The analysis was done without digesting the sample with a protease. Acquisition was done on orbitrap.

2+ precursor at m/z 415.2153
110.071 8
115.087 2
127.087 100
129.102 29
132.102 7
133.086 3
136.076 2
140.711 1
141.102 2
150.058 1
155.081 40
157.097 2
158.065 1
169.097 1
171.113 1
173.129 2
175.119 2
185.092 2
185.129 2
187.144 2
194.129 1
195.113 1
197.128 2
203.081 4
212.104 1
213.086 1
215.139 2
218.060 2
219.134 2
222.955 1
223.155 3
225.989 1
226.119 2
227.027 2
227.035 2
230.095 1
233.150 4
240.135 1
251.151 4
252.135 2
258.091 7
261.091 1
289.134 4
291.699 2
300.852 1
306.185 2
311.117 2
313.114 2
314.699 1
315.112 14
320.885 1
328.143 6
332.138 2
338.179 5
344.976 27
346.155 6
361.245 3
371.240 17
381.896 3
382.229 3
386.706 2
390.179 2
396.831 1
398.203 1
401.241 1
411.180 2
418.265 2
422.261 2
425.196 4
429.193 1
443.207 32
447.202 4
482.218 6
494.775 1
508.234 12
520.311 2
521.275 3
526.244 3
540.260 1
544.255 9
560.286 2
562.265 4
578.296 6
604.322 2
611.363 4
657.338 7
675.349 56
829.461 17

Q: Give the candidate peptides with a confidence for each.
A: GPPGCGKTL 0.99

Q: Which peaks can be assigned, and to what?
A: 127.087 (a2), 132.102 (y1), 155.081 (b2), 195.113 (internal PP), 215.139 (y2-H2O), 218.060 (internal GCG), 233.150 (y2), 252.135 (b3), 258.091 (internal PGC), 289.134 (internal CGK), 315.112 (internal PGCG), 338.179 (y7 2+), 346.155 (internal GCGK), 361.245 (y3), 386.706 (y8 2+), 390.179 (internal CGKT), 401.241 (y4-NH3), 418.265 (y4), 443.207 (internal PGCGK), 521.275 (y5), 540.260 (internal PPGCGK), 544.255 (internal PGCGKT), 560.286 (y6-H2O), 578.296 (y6), 657.338 (y7-H2O), 675.349 (y7)